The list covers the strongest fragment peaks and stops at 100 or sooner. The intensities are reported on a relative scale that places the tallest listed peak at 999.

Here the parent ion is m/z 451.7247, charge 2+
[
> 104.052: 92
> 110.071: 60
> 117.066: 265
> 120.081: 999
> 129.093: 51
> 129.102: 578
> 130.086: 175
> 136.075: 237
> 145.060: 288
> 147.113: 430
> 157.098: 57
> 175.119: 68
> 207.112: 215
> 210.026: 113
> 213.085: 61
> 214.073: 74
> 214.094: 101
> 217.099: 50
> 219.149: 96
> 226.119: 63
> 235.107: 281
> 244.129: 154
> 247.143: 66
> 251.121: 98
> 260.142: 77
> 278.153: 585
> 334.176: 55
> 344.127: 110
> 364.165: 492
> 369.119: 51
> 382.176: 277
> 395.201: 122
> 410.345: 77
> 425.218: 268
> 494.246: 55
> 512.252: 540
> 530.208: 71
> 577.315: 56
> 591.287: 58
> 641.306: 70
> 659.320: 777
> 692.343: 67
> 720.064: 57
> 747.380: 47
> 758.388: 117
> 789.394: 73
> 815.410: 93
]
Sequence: SGVFSFMK
Confidence: 99%
Other candidates: none close
Molecular formula: C42H63N9O11S; Calculated monoisotopic mass: 901.4368 Da; Precursor mass error: -2.1 ppm; Bond coverage: 7 of 7
Peak assignments: 104.052 imm(M), 117.066 a2, 120.081 imm(F), 129.102 y1-H2O, 130.086 y1-NH3, 145.060 b2, 147.113 y1, 157.098 internal GV, 207.112 internal FS-CO, 219.149 internal VF-CO, 226.119 b3-H2O, 235.107 internal FS, 244.129 b3, 247.143 internal VF, 260.142 y2-H2O, 278.153 y2, 334.176 internal VFS, 364.165 internal FSF-H2O, 382.176 internal FSF, 425.218 y3, 494.246 y4-H2O, 512.252 y4, 641.306 y5-H2O, 659.320 y5, 758.388 y6, 815.410 y7

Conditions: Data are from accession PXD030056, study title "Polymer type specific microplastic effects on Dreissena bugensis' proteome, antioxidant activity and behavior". organism=Dreissena rostriformis bugensis. Conditions of this sample: material: digestive gland. Digest: trypsin. Run on Q Exactive HF-X.